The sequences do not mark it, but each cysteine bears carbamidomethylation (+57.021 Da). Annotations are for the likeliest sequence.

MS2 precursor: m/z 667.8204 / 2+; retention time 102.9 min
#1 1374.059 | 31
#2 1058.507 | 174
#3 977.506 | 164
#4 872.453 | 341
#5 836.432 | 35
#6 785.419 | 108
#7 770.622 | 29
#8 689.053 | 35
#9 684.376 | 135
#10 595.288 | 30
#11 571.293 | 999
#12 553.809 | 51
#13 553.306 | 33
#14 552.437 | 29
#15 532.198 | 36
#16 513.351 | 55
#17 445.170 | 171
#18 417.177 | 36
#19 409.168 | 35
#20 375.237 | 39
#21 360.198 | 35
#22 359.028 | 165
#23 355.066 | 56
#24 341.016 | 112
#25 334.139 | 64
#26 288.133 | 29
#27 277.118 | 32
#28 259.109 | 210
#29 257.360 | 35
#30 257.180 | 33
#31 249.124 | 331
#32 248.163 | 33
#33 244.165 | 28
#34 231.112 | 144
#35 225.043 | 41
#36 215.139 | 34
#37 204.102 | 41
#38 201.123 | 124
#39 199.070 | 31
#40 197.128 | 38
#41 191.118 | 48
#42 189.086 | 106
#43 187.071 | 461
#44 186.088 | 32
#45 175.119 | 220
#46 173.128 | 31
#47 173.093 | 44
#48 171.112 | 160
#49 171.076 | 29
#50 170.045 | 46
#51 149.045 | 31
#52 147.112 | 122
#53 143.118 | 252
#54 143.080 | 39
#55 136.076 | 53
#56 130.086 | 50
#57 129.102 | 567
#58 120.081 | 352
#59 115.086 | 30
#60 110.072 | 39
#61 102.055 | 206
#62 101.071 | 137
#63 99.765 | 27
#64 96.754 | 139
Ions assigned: y1 +R = 175.119, y3 +GQ = 360.198, y5 +PN = 571.293, y6 +L = 684.376, y7 +T = 785.419, y8 +S = 872.453, b2 +EF = 277.118, b3 +G = 334.139, b2-H2O = 259.109, b4-H2O = 445.170, b5-H2O = 532.198, a1 = 102.055, a2 = 249.124, int(ST-H2O) = 171.076, int(GQ) = 186.088, int(GE) = 187.071, int(ST) = 189.086, int(TL-H2O) = 197.128, int(TL) = 215.139, Q immonium = 101.071, F immonium = 120.081
Possible peptides:
  EFGESTLPNGQR (99%)
Monoisotopic mass: 1333.6262 Da | Precursor error: +0.0 ppm | Backbone bonds with an ion: 8 of 11 | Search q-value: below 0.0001 | Residues whose order the peaks leave open: E1-F2, P8-N9, G10-Q11

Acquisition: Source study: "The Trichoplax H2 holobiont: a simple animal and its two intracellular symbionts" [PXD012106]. The origin of the sample is Trichoplax sp. H2. Experimental condition: material: whole animals. Enzyme used for proteolysis: trypsin. Acquired on Q Exactive with HCD.